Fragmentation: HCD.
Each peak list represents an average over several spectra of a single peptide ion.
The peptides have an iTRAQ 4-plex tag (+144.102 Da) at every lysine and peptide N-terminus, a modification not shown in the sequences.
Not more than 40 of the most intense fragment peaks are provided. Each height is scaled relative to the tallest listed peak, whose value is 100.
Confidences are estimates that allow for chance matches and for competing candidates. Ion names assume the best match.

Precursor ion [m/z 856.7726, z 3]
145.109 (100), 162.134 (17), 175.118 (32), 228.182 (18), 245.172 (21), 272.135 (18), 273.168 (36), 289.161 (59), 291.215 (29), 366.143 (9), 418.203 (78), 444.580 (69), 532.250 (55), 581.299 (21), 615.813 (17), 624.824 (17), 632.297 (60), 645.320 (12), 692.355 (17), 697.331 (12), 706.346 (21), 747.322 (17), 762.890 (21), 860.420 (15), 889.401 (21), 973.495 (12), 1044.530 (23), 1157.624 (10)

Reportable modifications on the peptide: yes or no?
No, none.

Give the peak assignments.
whole tag 145.109, y1 175.118, a1 245.172, y2-NH3 272.135, b1 273.168, y2 289.161, y3 418.203, b4 532.250, b8++ 581.299, b9-H2O++ 615.813, b9++ 624.824, y5 632.297, b5 645.320, b10-H2O++ 697.331, b10++ 706.346, y6 747.322, b11++ 762.890, y7 860.420, b7 889.401, y8 973.495, y9 1044.530, y10 1157.624

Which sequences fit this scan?
QSGDLEDKSYLALIDVDENR
Match probability: 99%